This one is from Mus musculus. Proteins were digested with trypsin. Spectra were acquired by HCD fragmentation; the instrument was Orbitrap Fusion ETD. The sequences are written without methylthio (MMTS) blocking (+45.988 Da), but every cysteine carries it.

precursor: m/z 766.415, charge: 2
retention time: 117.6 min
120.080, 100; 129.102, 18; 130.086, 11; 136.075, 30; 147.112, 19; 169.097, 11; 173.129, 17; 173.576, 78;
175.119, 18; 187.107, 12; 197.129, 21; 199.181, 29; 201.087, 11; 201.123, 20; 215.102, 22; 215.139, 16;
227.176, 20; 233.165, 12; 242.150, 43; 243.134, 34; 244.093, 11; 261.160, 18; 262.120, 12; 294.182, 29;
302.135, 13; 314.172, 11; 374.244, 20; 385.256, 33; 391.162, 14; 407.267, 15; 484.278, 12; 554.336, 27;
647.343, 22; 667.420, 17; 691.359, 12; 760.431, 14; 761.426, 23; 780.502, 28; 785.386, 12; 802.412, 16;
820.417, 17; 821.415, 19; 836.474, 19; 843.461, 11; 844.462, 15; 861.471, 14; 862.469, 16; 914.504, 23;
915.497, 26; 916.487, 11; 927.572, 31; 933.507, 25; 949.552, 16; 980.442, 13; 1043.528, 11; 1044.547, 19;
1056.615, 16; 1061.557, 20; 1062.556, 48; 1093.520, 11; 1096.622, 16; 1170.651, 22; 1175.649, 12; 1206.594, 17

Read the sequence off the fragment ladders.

Charge 2+ and m/z 766.415 put the neutral mass of the precursor at 1530.815 Da.

Take water plus a proton (19.018) as the start and read the y series from the C-terminus:
y1 147.112: +128.094 = K
y2 294.182: +147.070 = F
y3 407.267: +113.085 = L/I
y4 554.336: +147.069 = F
y5 667.420: +113.084 = L/I
y6 780.502: +113.082 = L/I
y7 927.572: +147.070 = F
y8 1056.615: +129.043 = E
y9 1170.651: +114.036 = N
From the final y ion to the full peptide (MH+): 361.17 = a gap, not read here

Result: <361.17>NEFLLFLFK, incomplete where a mass is shown. Read L as L or I.

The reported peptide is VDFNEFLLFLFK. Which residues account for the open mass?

361.17: VDF, 361.164 by calculation
Calculated mass 1530.812 Da; observed 1530.815 Da.

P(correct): 99%
Annotation: 120.080 (Imm-F), 129.102 (y1-H2O), 130.086 (y1-NH3), 147.112 (y1), 187.107 (a2), 215.102 (b2), 294.182 (y2), 374.244 (internal-FLL), 391.162 (internal-FNE), 407.267 (y3), 554.336 (y4), 667.420 (y5), 780.502 (y6), 927.572 (y7), 1056.615 (y8), 1170.651 (y9)